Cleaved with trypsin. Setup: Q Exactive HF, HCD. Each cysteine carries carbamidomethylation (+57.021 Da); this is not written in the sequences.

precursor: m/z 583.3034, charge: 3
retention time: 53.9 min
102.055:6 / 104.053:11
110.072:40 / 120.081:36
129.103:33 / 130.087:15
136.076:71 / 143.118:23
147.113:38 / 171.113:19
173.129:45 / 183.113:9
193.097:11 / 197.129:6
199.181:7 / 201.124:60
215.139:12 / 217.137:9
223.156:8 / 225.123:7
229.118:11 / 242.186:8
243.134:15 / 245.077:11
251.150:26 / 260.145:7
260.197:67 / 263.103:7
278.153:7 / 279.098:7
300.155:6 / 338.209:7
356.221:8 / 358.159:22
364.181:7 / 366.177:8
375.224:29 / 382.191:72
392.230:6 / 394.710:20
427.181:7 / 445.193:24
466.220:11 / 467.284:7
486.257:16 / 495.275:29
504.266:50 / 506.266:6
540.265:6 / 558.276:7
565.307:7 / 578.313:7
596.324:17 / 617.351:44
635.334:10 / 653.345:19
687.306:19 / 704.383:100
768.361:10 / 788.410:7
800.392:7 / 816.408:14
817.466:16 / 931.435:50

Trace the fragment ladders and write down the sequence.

The neutral mass of the precursor (m/z 583.3034, 3+) is 1746.888 Da.

Start at 19.018 (water plus a proton) and follow the y series from the C-terminus:
y1 147.113: +128.095 = K
y2 260.197: +113.084 = L/I
y3 375.224: +115.027 = D
y4 504.266: +129.042 = E
y5 617.351: +113.085 = L/I
y6 704.383: +87.032 = S
y7 817.466: +113.083 = L/I
MH+ - last y ion: 930.43 = an unresolved gap

b series | from N-terminus | start H+ (1.007):
b(n) 382.191: +381.184 = an unresolved gap
b(n) 495.275: +113.084 = L/I
b(n) 596.324: +101.049 = T
b(n) 653.345: +57.021 = G
b(n) 816.408: +163.063 = Y
b(n) 931.435: +115.027 = D

The steps fix [381.184 Da]LTGYDLSLEDLK, where a mass stands for residues that they leave open. Read L as L or I.

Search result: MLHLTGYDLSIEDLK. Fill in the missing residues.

Gap 381.184 -> MLH (381.183)
The whole peptide comes to 1746.886 Da, against 1746.888 measured.

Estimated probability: 99%
Peak labels:
102.055  Imm-E
104.053  Imm-M
110.072  Imm-H
129.103  y1-18
130.087  y1-17
136.076  Imm-Y
147.113  y1
173.129  int. LS-28
183.113  int. LS-18
197.129  int. LT-18
201.124  int. LS
215.139  int. LT
217.137  a2
223.156  int. LH-28
225.123  int. IE-18
229.118  int. DL
242.186  y2-18
243.134  int. IE
245.077  int. ED
251.150  int. LH
260.197  y2
279.098  int. YD
358.159  int. IED
364.181  b3-18
375.224  y3
382.191  b3
445.193  int. SIED
466.220  b8(2+)
486.257  y4-18
495.275  b4
504.266  y4
578.313  b5-18
596.324  b5
617.351  y5
635.334  b6-18
653.345  b6
704.383  y6
788.410  a7
816.408  b7
817.466  y7
931.435  b8